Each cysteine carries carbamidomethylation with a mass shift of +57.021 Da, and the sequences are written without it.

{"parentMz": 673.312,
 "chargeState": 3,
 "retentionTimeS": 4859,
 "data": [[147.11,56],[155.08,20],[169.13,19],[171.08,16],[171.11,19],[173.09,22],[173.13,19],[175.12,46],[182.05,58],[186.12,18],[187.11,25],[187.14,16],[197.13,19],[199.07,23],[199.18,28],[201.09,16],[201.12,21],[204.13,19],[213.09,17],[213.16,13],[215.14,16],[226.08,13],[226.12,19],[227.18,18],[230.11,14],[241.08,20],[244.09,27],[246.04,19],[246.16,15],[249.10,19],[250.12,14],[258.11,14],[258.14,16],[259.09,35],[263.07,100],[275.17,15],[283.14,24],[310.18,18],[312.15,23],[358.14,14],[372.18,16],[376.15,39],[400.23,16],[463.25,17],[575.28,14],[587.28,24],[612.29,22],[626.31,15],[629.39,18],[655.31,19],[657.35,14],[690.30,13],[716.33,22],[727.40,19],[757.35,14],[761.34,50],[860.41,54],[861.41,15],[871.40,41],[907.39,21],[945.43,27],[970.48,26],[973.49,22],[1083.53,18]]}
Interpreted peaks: 147.11 y1, 283.14 b3-18, 310.18 y2, 587.28 y4, 612.29 b6, 716.33 y5, 945.43 y7
Match: DGKPVDFNEATQEYNYK, 90%
Monoisotopic mass: 2016.9065 Da | Matched intensity: 13% | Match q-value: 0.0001 | Protein match: Protein pat-12 (pat-12, Q95QA6)

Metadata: Species listed for the study: Caenorhabditis elegans and Homo sapiens. Peptides were generated by digestion with trypsin. MS instrument: Q Exactive HF | fragmentation: HCD.